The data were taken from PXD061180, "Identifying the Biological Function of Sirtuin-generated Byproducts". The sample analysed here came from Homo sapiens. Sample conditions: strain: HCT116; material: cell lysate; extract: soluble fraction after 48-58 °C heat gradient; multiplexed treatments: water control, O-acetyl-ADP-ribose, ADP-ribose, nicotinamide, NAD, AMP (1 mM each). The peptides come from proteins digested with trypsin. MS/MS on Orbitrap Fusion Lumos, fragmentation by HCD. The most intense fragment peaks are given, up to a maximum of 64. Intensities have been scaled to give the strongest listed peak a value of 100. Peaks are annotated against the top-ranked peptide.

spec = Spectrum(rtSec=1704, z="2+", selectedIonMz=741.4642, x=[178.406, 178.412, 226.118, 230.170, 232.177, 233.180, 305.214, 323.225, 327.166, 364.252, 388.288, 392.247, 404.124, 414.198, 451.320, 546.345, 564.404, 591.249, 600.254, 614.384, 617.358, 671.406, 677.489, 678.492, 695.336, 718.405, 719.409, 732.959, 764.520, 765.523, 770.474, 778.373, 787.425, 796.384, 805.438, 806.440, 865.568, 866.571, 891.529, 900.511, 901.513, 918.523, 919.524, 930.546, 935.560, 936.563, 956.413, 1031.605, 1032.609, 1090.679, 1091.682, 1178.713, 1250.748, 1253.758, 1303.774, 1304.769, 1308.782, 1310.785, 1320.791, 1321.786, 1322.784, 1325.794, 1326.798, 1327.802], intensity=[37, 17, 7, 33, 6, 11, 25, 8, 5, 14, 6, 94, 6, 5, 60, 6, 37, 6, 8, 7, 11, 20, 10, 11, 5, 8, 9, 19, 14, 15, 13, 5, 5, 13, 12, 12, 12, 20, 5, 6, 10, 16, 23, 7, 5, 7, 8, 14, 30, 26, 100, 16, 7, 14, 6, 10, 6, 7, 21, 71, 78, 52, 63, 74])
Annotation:
451.320  y1 +K(tmtpro)
564.404  y2 +L
677.489  y3 +I
764.520  y4 +S
865.568  y5 +T
1090.679  y7 +PQ
392.247  b1 +(tmtpro)-S
617.358  b3 +PQ
718.405  b4 +T
805.438  b5 +S
918.523  b6 +I
1031.605  b7 +L
787.425  b5-H2O
900.511  b6-H2O
364.252  a1
327.166  internal-PQT
414.198  internal-PQTS
305.214  whole tag
Candidate: (tmtpro)-SPQTSILK(tmtpro)
Estimated probability: 99%
Lower-ranked matches: -
Modified residues: a TMTpro tag on the N-terminus and a TMTpro tag on K8 | Chemical formula: C54[13C]14H118N12[15N]4O19 | Precursor error: +1.9 ppm | Explained intensity: 29% | Protein match: RING finger protein 214 (RNF214, Q8ND24) | Protein positions: 154-161 | Taxon: Homo sapiens | Measured neutral mass: 1480.914 Da